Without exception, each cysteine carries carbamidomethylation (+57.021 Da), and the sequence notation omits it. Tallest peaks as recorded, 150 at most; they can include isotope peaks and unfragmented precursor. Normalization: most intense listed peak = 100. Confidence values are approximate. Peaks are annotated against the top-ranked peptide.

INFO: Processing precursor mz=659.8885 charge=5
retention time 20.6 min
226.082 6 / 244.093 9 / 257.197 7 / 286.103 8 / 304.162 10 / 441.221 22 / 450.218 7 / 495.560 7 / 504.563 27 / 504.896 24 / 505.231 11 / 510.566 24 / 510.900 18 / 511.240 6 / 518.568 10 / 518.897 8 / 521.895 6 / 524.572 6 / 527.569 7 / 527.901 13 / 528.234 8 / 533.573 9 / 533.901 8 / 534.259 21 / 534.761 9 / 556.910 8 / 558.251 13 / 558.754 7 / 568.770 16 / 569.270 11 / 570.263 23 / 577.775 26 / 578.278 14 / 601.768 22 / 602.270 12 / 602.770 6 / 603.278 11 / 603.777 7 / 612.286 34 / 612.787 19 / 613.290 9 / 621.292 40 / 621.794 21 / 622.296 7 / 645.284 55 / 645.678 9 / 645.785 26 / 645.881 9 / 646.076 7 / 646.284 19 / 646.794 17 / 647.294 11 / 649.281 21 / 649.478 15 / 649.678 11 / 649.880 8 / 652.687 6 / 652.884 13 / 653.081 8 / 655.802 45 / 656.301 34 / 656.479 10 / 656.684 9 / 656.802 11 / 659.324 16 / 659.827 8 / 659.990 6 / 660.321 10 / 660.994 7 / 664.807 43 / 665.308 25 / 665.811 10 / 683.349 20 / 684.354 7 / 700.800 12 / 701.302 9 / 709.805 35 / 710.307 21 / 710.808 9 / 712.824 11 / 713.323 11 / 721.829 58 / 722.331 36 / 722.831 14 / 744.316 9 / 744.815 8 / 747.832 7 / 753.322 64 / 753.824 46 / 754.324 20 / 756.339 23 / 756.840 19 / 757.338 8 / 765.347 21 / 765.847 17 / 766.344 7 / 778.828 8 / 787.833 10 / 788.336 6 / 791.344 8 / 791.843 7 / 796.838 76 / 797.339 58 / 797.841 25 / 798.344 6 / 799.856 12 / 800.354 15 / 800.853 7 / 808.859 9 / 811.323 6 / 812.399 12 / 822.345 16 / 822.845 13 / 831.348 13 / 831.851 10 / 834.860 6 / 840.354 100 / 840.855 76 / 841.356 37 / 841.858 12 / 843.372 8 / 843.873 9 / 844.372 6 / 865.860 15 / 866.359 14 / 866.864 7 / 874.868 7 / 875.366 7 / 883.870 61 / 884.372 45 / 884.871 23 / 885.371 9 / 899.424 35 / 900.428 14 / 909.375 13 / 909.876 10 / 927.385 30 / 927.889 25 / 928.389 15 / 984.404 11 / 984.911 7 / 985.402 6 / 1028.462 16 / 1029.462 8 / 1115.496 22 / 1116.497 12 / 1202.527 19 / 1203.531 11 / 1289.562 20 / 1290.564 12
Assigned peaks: 304.162 = y2 +ER, 441.221 = y3 +H, 570.263 = y4 +E, 683.349 = y5 +L, 899.424 = y7 +SE, 450.218 = y7++, 1028.462 = y8 +E, 1115.496 = y9 +S, 558.251 = y9++, 1202.527 = y10 +S, 601.768 = y10++, 1289.562 = y11 +S, 645.284 = y11++, 709.805 = y12++ +E, 753.322 = y13++ +S, 796.838 = y14++ +S, 840.354 = y15++ +S, 883.870 = y16++ +S, 927.385 = y17++ +S, 984.404 = y18++ +N, 257.197 = b2 +KK, 534.259 = b10++, 577.775 = b11++ +S, 621.292 = b12++ +S, 664.807 = b13++ +S, 721.829 = b14++ +N, 765.347 = b15++ +S, 510.566 = b15+++, 808.859 = b16++ +S, 700.800 = y12-H2O++, 744.316 = y13-H2O++, 787.833 = y14-H2O++, 831.348 = y15-H2O++, 874.868 = y16-H2O++, 568.770 = b11-H2O++, 612.286 = b12-H2O++, 655.802 = b13-H2O++, 712.824 = b14-H2O++, 713.323 = b14-NH3++, 756.339 = b15-H2O++, 799.856 = b16-H2O++, 800.354 = b16-NH3++, 843.372 = b17-H2O++, 656.479 = parent-NH3^5, 510.900 = b15+++ isotope, 534.761 = b10++ isotope, 558.754 = y9++ isotope, 569.270 = b11-H2O++ isotope, 578.278 = b11++ isotope, 602.270 = y10++ isotope, 602.770 = y10++ 2nd isotope, 612.787 = b12-H2O++ isotope, 613.290 = b12-H2O++ 2nd isotope, 621.794 = b12++ isotope, 622.296 = b12++ 2nd isotope, 645.785 = y11++ isotope, 646.284 = y11++ 2nd isotope, 656.301 = b13-H2O++ isotope, 656.684 = parent-NH3^5 isotope, 656.802 = b13-H2O++ 2nd isotope, 665.308 = b13++ isotope, 665.811 = b13++ 2nd isotope, 684.354 = y5 isotope, 701.302 = y12-H2O++ isotope, 710.307 = y12++ isotope, 710.808 = y12++ 2nd isotope, 722.331 = b14++ isotope, 722.831 = b14++ 2nd isotope, 744.815 = y13-H2O++ isotope, 753.824 = y13++ isotope, 754.324 = y13++ 2nd isotope, 756.840 = b15-H2O++ isotope, 757.338 = b15-H2O++ 2nd isotope, 765.847 = b15++ isotope, 766.344 = b15++ 2nd isotope, 788.336 = y14-H2O++ isotope, 797.339 = y14++ isotope, 797.841 = y14++ 2nd isotope, 798.344 = y14++ 3rd isotope, 800.853 = b16-NH3++ isotope, 831.851 = y15-H2O++ isotope, 840.855 = y15++ isotope, 841.356 = y15++ 2nd isotope, 841.858 = y15++ 3rd isotope, 843.873 = b17-H2O++ isotope, 844.372 = b17-H2O++ 2nd isotope, 875.366 = y16-H2O++ isotope, 884.372 = y16++ isotope, 884.871 = y16++ 2nd isotope, 885.371 = y16++ 3rd isotope, 900.428 = y7 isotope, 927.889 = y17++ isotope, 928.389 = y17++ 2nd isotope, 984.911 = y18++ isotope, 1029.462 = y8 isotope, 1116.497 = y9 isotope, 1203.531 = y10 isotope, 1290.564 = y11 isotope
Possible sequences:
1. KKPTHSEGSDSSSNSSSSSESSSESELEHER, near certain
Modified residues: none; Mass error: +2.1 ppm; Explained intensity: 80%; Protein's organism: Homo sapiens; Neutral mass: 3294.406 Da; Residues whose order the peaks leave open: P3-D10, S25-E26, E30-R31

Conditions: Species: Homo sapiens. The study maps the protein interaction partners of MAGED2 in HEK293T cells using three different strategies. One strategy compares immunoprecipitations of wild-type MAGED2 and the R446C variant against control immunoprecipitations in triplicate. Recorded for this sample: strain: HEK293T; material: cells. Digestion: trypsin. Fragmentation was done with HCD.